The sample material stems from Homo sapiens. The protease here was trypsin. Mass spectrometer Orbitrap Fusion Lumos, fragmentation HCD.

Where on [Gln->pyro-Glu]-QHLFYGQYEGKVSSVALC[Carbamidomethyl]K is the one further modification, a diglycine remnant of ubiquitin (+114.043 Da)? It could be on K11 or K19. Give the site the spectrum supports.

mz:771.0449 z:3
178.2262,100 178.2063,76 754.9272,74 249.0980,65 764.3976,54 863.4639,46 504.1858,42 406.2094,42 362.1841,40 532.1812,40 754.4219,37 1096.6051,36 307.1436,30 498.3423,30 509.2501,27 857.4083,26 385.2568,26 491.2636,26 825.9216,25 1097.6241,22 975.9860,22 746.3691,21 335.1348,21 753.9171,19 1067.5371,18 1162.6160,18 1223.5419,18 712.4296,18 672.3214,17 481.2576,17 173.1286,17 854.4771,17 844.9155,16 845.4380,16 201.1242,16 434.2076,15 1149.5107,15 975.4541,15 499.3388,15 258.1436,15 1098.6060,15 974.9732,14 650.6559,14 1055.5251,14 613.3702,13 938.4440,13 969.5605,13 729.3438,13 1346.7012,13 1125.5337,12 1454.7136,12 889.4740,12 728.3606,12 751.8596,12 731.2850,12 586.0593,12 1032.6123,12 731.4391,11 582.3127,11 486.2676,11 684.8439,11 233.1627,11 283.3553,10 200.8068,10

The site is K11, and the peptide is written [Gln->pyro-Glu]-QHLFYGQYEGK[GG]VSSVALC[Carbamidomethyl]K. The signal assigned to y2 at 307.1436, y7 at 764.3976 and y8 at 863.4639 is compatible with K11 and not with K19.

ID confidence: confident, 99%
Annotated peaks:
b2: 249.0980
int. SVA: 258.1436
y2: 307.1436
b3: 362.1841
a4: 481.2576
int. GK[GG]VS: 486.2676
y4: 491.2636
b4: 509.2501
y16^3: 650.6559
b5: 672.3214
b6: 729.3438
y7: 764.3976
y8-18: 845.4380
b7: 857.4083
y8: 863.4639
b9: 1149.5107
y10: 1162.6160
y12: 1454.7136